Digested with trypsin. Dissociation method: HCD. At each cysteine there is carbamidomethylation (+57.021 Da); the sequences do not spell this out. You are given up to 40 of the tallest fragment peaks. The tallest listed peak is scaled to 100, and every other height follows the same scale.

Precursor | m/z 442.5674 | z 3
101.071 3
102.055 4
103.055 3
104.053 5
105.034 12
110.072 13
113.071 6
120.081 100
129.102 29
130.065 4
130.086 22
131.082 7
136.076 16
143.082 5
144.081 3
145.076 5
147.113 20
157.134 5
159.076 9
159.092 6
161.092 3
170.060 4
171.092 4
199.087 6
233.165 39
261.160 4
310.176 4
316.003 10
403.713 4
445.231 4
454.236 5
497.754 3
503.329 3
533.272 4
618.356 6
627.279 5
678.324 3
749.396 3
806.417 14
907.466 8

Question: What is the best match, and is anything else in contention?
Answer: FIASTGMDRSLK [0.99]

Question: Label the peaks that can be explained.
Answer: 104.053 = M immonium; 120.081 = F immonium; 129.102 = y1-H2O; 130.086 = y1-NH3; 131.082 = AS-CO internal; 147.113 = y1; 159.076 = AS internal; 233.165 = a2; 261.160 = b2; 403.713 = y7^2; 445.231 = y8-H2O^2; 454.236 = y8^2; 497.754 = y9^2; 503.329 = y4; 533.272 = y10^2; 618.356 = y5; 749.396 = y6; 806.417 = y7; 907.466 = y8

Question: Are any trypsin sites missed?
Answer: The missed-cleavage count is 1, with no cut after R9.